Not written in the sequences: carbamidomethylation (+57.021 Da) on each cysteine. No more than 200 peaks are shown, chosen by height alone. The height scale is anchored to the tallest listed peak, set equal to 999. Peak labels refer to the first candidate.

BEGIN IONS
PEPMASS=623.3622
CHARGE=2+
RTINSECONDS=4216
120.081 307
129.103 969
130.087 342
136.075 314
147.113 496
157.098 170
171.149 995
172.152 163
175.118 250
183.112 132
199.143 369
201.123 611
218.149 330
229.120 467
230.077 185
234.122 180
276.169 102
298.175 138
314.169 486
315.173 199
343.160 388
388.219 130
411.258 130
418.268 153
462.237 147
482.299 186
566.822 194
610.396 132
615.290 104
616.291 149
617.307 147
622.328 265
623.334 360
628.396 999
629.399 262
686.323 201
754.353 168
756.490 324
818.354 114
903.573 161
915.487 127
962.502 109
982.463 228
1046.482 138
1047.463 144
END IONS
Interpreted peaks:
120.081,imm(F)
129.103,y1-H2O
130.087,y1-NH3
147.113,y1
201.123,a2
218.149,y2
229.120,b2
230.077,DN internal
276.169,FK internal
298.175,PLS internal
343.160,b3
411.258,PLSL internal
418.268,y4
482.299,PLSLA internal
566.822,y10(2+)
610.396,y6-H2O
628.396,y6
629.399,y6 iso1
756.490,y7
903.573,y8
915.487,b8
Proposed sequence: IDNFKPLSLAK (confidence 0.99)
Mods: none | Molecular formula: C58H96N14O16 | Bond coverage: 9 of 10 | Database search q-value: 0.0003 | Taxon: Rattus norvegicus | Neutral mass: 1244.710 Da | Stretches of unproven order: P6-L7

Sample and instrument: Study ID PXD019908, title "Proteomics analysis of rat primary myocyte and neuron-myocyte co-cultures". Derived from Rattus norvegicus. Sample details: material: neonatal cardiomyocyte and sympathetic neuron co-culture cells; treatment: co-culture with sympathetic stellate neurons. enzyme=trypsin. Data were collected on Q Exactive.